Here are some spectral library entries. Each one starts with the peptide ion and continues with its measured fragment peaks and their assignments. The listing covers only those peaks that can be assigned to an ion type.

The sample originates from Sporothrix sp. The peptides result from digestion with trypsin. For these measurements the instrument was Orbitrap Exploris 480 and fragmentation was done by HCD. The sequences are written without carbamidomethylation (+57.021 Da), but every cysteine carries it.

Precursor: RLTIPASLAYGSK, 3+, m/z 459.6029
129.10   644 [y1-H2O]
130.09   296 [y1-NH3]
136.08   543 [imm Y]
147.11   538 [y1]
371.24   405 [b3]
454.23   303 [y4]
456.33   422 [a4]
484.32   999 [b4]
525.27   426 [y5]
725.38   379 [y7]
796.42   252 [y8]
Posterior probability: 0.99

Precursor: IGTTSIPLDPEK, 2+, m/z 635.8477
129.10   360 [y1-H2O]
143.12   133 [a2]
147.11   272 [y1]
171.11   268 [b2]
244.17   176 [a3]
326.17   163 [internal PLD]
373.21   733 [b4]
442.23   185 [b5-H2O]
698.37   999 [y6]
898.49   191 [b9]
999.54   126 [y9]
1157.61   124 [y11]
Posterior probability: 0.99

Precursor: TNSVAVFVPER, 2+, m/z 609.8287
120.08   999 [imm F]
175.12   928 [y1]
216.10   518 [b2]
285.12   370 [b3-H2O]
384.19   261 [b4-H2O]
647.35   394 [y5]
746.42   358 [y6]
817.46   859 [y7]
1003.55   272 [y9]
Posterior probability: 0.99